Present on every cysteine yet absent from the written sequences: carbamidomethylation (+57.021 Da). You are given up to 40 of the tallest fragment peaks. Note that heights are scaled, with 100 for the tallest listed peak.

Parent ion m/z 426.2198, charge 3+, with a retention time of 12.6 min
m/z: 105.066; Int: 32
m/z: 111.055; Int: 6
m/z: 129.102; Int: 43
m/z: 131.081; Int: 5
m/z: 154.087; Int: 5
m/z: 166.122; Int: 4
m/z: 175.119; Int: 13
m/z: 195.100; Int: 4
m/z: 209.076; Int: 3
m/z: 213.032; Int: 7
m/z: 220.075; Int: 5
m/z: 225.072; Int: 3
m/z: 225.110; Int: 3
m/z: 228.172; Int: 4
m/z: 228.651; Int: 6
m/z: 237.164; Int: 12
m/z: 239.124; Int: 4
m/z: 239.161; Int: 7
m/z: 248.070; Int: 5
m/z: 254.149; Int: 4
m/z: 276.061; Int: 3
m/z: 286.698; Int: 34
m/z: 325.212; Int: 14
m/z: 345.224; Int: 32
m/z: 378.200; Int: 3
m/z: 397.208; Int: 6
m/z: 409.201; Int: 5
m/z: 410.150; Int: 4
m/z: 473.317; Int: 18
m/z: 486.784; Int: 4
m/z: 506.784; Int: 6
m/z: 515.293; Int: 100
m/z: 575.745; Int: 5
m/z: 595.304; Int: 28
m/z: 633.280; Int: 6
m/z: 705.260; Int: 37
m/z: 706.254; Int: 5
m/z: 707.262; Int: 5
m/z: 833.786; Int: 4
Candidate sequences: {"SCGERDVKGIR": 0.98}
PTMs: only the fixed ones
Mass error: +1.7 ppm
Matched intensity: 63%
Backbone bonds with an ion: 7 of 10
Protein match: Mitogen-activated protein kinase kinase kinase 5 (MAP3K5, Q99683)
Residues whose order the peaks leave open: E4-D6, G9-I10
Assignments: {"175.119": "y1+", "345.224": "y3+", "473.317": "y4+", "237.164": "y4++", "286.698": "y5++", "486.784": "y8++", "515.293": "y9++", "595.304": "y10++", "397.208": "y10+++", "248.070": "b2+", "705.260": "b6+", "228.651": "y4-NH3++", "506.784": "y9-NH3++", "220.075": "a2+", "228.172": "internal VK"}

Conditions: Source organism: Homo sapiens. Recorded for this sample: tag: TAP. Enzymatic digestion was performed using trypsin. For these spectra the fragmentation method was HCD.